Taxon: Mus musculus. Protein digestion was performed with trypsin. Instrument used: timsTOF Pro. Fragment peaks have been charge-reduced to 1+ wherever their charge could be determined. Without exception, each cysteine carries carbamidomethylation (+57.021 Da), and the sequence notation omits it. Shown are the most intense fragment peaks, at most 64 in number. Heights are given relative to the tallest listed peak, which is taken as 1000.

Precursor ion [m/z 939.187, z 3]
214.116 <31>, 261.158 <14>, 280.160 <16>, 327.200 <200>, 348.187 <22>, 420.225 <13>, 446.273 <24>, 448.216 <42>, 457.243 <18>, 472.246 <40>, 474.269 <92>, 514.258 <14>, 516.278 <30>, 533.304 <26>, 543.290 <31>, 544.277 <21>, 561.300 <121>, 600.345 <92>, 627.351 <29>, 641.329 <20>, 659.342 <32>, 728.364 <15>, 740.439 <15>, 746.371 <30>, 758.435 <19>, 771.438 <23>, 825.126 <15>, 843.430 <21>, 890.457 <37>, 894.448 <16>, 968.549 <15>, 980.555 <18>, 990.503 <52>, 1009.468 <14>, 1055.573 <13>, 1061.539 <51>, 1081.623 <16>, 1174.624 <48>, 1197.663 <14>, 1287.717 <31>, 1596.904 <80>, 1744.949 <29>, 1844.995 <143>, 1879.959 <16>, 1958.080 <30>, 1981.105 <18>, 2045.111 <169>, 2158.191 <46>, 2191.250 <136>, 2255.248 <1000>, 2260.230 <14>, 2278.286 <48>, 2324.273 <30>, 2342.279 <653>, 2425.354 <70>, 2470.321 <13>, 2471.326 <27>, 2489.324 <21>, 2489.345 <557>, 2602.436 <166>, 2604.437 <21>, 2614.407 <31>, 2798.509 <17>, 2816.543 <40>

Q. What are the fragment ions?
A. 472.246 -> y4; 600.345 -> y5 +K; 843.430 -> y7 +QD; 990.503 -> y8 +F; 1061.539 -> y9 +A; 1174.624 -> y10 +L; 1287.717 -> y11 +L; 1596.904 -> y14 +PLV; 1844.995 -> y16 +TM[Oxidation]; 1958.080 -> y17 +I; 2045.111 -> y18 +S; 2158.191 -> y19 +L; 2255.248 -> y20 +P; 2342.279 -> y21 +S; 2489.345 -> y22 +F; 2602.436 -> y23 +I; 214.116 -> b2 +NV; 327.200 -> b3 +I; 474.269 -> b4 +F; 561.300 -> b5 +S; 771.438 -> b7 +PL; 1981.105 -> y18-64; 2191.250 -> y20-64; 2278.286 -> y21-64; 2324.273 -> y21-18; 2425.354 -> y22-64; 2471.326 -> y22-18; 457.243 -> b4-17; 543.290 -> b5-18; 544.277 -> b5-17; 641.329 -> b6-17; 1055.573 -> b10-17; 446.273 -> a4; 533.304 -> a5; 261.158 -> int(IF); 659.342 -> int(PLSITM[Oxidation])

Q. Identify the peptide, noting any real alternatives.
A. NVIFSPLSITM[Oxidation]PLVLLAFQDKPEAR (0.99)

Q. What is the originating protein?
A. Serine (or cysteine) peptidase inhibitor, clade A (alpha-1 antiproteinase, antitrypsin), member 16 (Serpina16, D3Z660), residues 66 to 90.

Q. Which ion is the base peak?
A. That peak, m/z 2255.248, is y20: the last 20 residues (PLSITMPLVLLAFQDKPEAR), charge 1+.

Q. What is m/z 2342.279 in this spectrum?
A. m/z: 2342.279 | Ion: y21 | Description: the last 21 residues (SPLSITMPLVLLAFQDKPEAR), charge 1+

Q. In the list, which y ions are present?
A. y4, y5, y7, y8, y9, y10, y11, y14, y16, y17, y18, y19, y20, y21, y22 and y23.